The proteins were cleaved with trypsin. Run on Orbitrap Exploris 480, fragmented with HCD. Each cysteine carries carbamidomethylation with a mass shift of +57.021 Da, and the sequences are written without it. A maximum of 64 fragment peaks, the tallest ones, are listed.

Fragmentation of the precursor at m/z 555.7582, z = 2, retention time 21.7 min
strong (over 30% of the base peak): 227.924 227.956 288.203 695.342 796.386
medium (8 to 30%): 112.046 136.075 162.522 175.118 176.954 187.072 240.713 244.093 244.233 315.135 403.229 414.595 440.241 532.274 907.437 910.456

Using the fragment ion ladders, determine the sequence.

Precursor m/z 555.7582 at 2+ works out to 1109.502 Da neutral mass.

y ladder, starting at 19.018 for water plus a proton, read from the C-terminus:
y1 175.118: +156.100 = R
y2 288.203: +113.085 = L/I
y3 403.229: +115.026 = D
y4 532.274: +129.045 = E
y5 695.342: +163.068 = Y
y6 796.386: +101.044 = T
MH+ exceeds the last y ion by 314.12, corresponding to maybe Q + W; order not shown

b series, read from the N-terminus, starting from a proton (1.007):
b? 187.072: +186.065 = maybe W, or A + D, or E + G; order not shown
b? 315.135: +128.063 = Q

These singly charged ions give only part of the sequence: [186.065]QTYEDLR. Leu and Ile weigh the same, so both are written L.

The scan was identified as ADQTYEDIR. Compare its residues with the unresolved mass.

Gap 186.065 -> AD (186.064)
Its calculated mass is 1109.499 Da, and the precursor gives 1109.502.

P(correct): 0.99
Peak identities:
| m/z | ion |
|---|---|
| 136.075 | imm Y |
| 175.118 | y1 |
| 187.072 | b2 |
| 244.093 | int. DQ |
| 288.203 | y2 |
| 315.135 | b3 |
| 403.229 | y3 |
| 532.274 | y4 |
| 695.342 | y5 |
| 796.386 | y6 |